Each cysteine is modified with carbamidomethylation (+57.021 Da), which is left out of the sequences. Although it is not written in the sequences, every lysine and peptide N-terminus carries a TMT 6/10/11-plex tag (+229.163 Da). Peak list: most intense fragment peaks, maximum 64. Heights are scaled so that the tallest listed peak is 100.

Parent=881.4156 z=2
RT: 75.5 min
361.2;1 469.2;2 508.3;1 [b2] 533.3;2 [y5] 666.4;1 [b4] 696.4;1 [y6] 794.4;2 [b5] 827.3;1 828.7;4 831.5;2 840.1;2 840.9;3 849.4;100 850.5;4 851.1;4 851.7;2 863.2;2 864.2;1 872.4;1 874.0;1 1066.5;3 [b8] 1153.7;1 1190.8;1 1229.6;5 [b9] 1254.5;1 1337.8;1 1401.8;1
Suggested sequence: MFTGQGSQYPGM[Oxidation]GR (0.90)
Molecular formula: C72[13C]4H117N20[15N]O23S2 | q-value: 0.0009 | Precursor neutral mass: 1760.817 Da | Order taken from the database: M1-F2, T3-G4, G6-Q8, P10-R14

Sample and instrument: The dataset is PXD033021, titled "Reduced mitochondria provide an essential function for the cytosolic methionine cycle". Sample from Paratrimastix pyriformis. Sample conditions: material: cells; tmt channels: differential centrifugation subcellular fractions (LOPIT). The proteins had been digested by trypsin. Run on Orbitrap Fusion, fragmented with CID. Expect fragment mass errors of up to 0.5 m/z.